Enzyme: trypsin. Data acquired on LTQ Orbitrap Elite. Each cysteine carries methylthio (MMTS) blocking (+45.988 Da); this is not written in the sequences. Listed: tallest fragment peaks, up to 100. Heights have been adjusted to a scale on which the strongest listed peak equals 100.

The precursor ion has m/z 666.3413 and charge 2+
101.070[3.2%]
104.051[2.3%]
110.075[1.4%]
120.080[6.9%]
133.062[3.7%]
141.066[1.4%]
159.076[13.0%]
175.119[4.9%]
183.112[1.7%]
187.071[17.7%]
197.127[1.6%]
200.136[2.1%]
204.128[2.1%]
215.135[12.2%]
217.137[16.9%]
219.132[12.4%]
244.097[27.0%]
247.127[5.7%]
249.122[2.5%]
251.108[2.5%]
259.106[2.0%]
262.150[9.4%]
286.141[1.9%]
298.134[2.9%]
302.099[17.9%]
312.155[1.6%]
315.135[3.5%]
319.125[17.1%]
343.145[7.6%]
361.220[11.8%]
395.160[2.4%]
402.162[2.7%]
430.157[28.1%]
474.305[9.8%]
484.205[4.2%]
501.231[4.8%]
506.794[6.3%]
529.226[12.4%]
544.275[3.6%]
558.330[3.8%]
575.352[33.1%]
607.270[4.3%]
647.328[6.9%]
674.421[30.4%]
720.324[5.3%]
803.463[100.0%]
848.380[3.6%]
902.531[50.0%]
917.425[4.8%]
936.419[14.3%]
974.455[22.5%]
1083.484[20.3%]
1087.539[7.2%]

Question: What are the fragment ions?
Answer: y1 = 175.119, y2 = 262.150, y3 = 361.220, y4 = 474.305, y5 = 575.352, y6 = 674.421, y7 = 803.463, y8 = 902.531, b2 = 187.071, b3 = 302.099, b4 = 430.157, b5 = 529.226, y5-NH3 = 558.330, y9-H2O²⁺ = 506.794, a2 = 159.076, a4 = 402.162, a5 = 501.231, Imm-Q = 101.070

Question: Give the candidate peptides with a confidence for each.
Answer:
1. DADQVEVTIVSR (99%)

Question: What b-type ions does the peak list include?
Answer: b2, b3, b4 and b5.

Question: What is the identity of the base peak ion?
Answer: m/z 803.463 is identified as y7, representing the last 7 residues (EVTIVSR), charge 1+.

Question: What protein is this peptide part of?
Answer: Cystatin domain-containing protein (HPBE_LOCUS14259, A0A183FZQ5), residues 40 to 51.

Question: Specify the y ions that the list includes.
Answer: y1, y2, y3, y4, y5, y6, y7 and y8.